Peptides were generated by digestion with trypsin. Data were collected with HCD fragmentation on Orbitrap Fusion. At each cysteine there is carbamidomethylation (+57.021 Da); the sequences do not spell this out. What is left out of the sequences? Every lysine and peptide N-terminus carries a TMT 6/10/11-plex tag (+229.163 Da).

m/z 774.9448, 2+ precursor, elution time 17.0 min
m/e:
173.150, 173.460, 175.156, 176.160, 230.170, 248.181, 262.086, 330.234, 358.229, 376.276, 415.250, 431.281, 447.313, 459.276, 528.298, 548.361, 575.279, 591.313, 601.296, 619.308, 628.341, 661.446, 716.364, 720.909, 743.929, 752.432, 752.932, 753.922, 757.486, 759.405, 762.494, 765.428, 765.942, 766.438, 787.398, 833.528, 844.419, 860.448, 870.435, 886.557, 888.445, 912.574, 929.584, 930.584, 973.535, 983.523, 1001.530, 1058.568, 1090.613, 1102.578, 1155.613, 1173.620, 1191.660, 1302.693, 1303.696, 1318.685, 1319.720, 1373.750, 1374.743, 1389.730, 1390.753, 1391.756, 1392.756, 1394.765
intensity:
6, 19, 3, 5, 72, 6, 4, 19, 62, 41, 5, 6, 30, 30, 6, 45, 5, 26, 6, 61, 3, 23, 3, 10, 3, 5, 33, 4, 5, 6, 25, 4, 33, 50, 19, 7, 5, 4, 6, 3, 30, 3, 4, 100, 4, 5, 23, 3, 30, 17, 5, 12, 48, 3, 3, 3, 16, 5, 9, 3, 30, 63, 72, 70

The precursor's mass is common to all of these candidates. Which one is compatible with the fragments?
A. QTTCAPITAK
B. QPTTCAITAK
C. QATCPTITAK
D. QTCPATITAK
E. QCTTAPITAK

Answer: D
Matching the b and y ions to the spectrum gives 12 for A, 10 for B, 12 for C, 18 for D and 12 for E.

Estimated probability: 99%
Assigned peaks:
tag ion	230.170
int(TC)	262.086
a1+	330.234
b1+	358.229
y1+	376.276
a2+	431.281
y2+	447.313
b2+	459.276
y3+	548.361
a3+	591.313
b3-H2O+	601.296
b3+	619.308
y4+	661.446
b4+	716.364
a5+	759.405
y5+	762.494
p-H2O++	765.942
p-NH3++	766.438
b5+	787.398
y6+	833.528
a6+	860.448
b6-H2O+	870.435
b6+	888.445
y7-H2O+	912.574
y7+	930.584
a7+	973.535
b7-H2O+	983.523
b7+	1001.530
y8+	1090.613
b8+	1102.578
b9-H2O+	1155.613
b9+	1173.620
y9+	1191.660